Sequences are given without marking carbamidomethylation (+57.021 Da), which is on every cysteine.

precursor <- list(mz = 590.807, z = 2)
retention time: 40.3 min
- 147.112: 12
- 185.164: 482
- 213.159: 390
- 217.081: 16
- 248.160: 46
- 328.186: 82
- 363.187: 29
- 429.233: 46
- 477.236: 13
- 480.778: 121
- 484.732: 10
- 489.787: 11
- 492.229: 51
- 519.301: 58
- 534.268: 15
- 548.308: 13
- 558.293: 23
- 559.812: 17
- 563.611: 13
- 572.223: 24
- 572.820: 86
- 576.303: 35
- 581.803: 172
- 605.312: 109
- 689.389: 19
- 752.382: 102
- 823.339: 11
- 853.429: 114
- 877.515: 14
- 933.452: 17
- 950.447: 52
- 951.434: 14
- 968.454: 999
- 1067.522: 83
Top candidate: LVDTFLEDTK (99%)
Mods: none
Elemental formula: C53H85N11O19
Calculated mass: 1179.6023 Da
Explained intensity: 89%
Peak annotations:
mz,ion
147.112,y1 +K
248.160,y2 +T
363.187,y3 +D
492.229,y4 +E
605.312,y5 +L
752.382,y6 +F
853.429,y7 +T
968.454,y8 +D
484.732,y8²⁺
1067.522,y9 +V
534.268,y9²⁺
213.159,b2 +LV
328.186,b3 +D
429.233,b4 +T
576.303,b5 +F
689.389,b6 +L
933.452,b8 +ED
950.447,y8-H2O
951.434,y8-NH3
558.293,b5-H2O
185.164,a2
548.308,a5
581.803,precursor-H2O²⁺
217.081,int. DT
477.236,int. DTFL

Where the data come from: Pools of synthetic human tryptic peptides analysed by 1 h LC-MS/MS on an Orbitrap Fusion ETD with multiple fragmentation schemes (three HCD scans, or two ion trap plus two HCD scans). The sample: run type: standard. For these spectra the fragmentation method was HCD. The sample consists of synthetic peptides.